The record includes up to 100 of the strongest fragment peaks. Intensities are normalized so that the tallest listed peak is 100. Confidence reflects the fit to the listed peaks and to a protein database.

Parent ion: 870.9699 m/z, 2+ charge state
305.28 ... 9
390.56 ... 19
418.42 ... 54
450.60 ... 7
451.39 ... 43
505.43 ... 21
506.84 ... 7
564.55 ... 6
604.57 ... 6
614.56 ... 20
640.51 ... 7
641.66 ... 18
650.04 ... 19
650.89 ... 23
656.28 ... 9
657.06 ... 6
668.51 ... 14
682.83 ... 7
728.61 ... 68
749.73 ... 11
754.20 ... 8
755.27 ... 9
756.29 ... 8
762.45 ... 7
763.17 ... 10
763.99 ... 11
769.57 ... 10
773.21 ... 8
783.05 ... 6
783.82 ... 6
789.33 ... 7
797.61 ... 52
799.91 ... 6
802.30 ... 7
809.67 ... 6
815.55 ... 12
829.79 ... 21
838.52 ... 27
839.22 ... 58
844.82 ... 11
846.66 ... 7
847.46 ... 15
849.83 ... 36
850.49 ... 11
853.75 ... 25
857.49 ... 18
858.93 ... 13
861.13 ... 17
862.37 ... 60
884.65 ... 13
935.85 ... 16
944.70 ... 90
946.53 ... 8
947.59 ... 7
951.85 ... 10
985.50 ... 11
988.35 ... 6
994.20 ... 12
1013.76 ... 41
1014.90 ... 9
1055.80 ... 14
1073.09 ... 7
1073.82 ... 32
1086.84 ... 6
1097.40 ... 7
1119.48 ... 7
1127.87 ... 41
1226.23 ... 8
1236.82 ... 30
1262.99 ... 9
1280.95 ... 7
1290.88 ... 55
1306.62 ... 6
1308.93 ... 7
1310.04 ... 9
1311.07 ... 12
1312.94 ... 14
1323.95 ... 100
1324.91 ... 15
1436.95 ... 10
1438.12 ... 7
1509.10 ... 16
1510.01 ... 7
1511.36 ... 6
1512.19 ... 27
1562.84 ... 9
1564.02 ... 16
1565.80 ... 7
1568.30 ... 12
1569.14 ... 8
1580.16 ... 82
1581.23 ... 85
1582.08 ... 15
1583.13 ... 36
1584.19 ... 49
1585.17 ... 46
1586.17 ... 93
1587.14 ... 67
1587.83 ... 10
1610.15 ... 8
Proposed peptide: [TMTpro]-LSYESENYK[TMTpro]
Estimated probability: 99%
Modified residues: a TMTpro tag on the N-terminus and a TMTpro tag on K9; Chemical formula: C66[13C]14H123N13[15N]4O25; Monoisotopic mass: 1739.9227 Da; Mass error: +1.5 ppm; Share of listed intensity explained: 39%; Neutral mass: 1739.925 Da
Interpreted peaks:
1323.95  y8+
944.70  y5+
728.61  y3+
862.37  precursor-H2O++
1290.88  b8+
418.42  b1+
797.61  b4+
451.39  y1+
1127.87  b7+
1013.76  b6+
1073.82  y6+
1236.82  y7+
505.43  b2+
614.56  y2+
390.56  a1+
857.49  y4+
1324.91  y8+ 13C
1055.80  y6-H2O+
668.51  b3+
884.65  b5+
1014.90  b6+ 13C
640.51  a3+

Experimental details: The sample analysed here came from Homo sapiens. The study maps protein targets of stereochemically defined, alkyne-tagged tryptoline acrylamide electrophiles (stereoprobes) in human cancer cells. It combines protein-directed and cysteine-directed activity-based protein profiling of compound-treated cells. Each run appears to combine several compound treatments in one multiplexed sample. Sample conditions: strain: Ramos; material: cells. The digest was prepared with trypsin. Fragmentation technique: CID. Fragments were measured at unit resolution, so match them within 0.5 m/z.